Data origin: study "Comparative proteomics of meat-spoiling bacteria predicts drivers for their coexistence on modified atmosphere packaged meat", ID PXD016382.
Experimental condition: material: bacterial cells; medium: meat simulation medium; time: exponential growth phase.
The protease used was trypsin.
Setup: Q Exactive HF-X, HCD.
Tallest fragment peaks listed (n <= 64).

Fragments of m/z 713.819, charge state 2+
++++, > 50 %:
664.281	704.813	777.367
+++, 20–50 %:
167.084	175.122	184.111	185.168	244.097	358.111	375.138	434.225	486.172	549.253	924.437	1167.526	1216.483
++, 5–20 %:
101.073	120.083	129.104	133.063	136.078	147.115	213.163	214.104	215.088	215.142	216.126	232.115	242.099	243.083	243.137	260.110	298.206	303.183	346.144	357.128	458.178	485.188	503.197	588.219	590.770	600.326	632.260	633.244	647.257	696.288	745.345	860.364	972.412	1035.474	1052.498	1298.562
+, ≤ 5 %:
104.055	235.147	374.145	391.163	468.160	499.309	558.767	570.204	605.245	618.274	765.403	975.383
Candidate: QMDQFLN[Deamidated]DMQR
Probability: 99%
Chemical formula: C58H91N17O21S2
Calculated monoisotopic mass: 1425.6017 Da
Stretches of unproven order: none
Annotation: [(101.073, "a1"), (104.055, "M immonium"), (120.083, "F immonium"), (175.122, "y1"), (232.115, "a2"), (242.099, "b2-H2O"), (243.083, "b2-NH3"), (244.097, "int DQ"), (260.110, "b2"), (303.183, "y2"), (357.128, "b3-H2O"), (358.111, "b3-NH3"), (375.138, "b3"), (391.163, "int DQF"), (434.225, "y3"), (485.188, "b4-H2O"), (486.172, "b4-NH3"), (503.197, "b4"), (549.253, "y4"), (632.260, "b5-H2O"), (633.244, "b5-NH3"), (647.257, "y5-NH3"), (664.281, "y5"), (704.813, "p-H2O^2+"), (745.345, "b6-H2O"), (777.367, "y6"), (924.437, "y7"), (1035.474, "y8-NH3"), (1052.498, "y8"), (1167.526, "y9"), (1298.562, "y10")]